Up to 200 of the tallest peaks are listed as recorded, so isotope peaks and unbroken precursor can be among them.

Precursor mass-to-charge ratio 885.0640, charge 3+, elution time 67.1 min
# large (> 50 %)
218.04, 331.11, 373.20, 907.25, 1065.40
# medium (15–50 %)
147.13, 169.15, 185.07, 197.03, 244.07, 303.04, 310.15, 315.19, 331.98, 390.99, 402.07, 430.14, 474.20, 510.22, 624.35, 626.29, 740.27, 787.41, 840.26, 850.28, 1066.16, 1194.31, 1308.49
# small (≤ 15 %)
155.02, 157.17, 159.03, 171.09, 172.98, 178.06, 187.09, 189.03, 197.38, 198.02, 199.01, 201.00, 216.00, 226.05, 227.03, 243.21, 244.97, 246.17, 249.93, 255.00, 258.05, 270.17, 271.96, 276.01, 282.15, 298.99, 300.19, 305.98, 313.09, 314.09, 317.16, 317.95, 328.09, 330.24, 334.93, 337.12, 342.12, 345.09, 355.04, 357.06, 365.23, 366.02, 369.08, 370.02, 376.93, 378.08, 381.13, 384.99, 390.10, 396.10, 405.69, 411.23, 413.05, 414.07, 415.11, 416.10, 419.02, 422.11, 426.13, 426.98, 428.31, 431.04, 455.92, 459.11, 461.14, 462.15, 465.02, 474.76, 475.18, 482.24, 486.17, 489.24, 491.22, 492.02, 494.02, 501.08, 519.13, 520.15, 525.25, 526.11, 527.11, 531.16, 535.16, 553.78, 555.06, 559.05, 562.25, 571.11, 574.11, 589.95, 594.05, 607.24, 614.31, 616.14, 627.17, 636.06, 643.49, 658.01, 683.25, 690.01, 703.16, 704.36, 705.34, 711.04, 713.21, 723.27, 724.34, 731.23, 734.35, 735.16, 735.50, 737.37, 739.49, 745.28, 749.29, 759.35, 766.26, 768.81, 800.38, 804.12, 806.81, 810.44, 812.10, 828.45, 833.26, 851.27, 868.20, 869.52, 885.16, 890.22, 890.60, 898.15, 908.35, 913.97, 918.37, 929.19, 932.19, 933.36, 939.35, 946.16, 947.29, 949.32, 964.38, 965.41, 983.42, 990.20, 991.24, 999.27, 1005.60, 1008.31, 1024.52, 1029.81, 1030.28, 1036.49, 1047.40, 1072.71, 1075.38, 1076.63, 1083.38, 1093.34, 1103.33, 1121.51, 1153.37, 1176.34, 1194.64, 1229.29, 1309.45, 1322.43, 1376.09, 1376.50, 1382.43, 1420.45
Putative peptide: C[+57.0215]GLVPVLAENYENEGTGC[+57.0215]TDTPEK [99%]
Bonds covered: 14 of 23; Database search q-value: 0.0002; Measured neutral mass: 2652.170 Da; Order not fixed by the main ion series: C1-G2, P5-V6, L7-A8, E9-E12, N13-E14, C18-D20
Fragment matches: 147.13 (y1 +K), 276.01 (y2 +E), 373.20 (y3 +P), 474.20 (y4 +T), 850.28 (y7 +C[+57.0215]TD), 907.25 (y8 +G), 1008.31 (y9 +T), 1065.40 (y10 +G), 1308.49 (y12 +NE), 218.04 (b2 +C[+57.0215]G), 331.11 (b3 +L), 430.14 (b4 +V), 626.29 (b6 +PV), 810.44 (b8 +LA), 258.05 (y2-H2O), 833.26 (y7-NH3), 1047.40 (y10-H2O), 313.09 (b3-H2O), 1036.49 (b10-NH3), 431.04 (b4 M+1), 627.17 (b6 M+1), 851.27 (y7 M+1), 908.35 (y8 M+1), 1309.45 (y12 M+1)

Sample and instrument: Digestion was done with trypsin. Fragmentation used: HCD. Expect fragment mass errors of up to 0.5 m/z.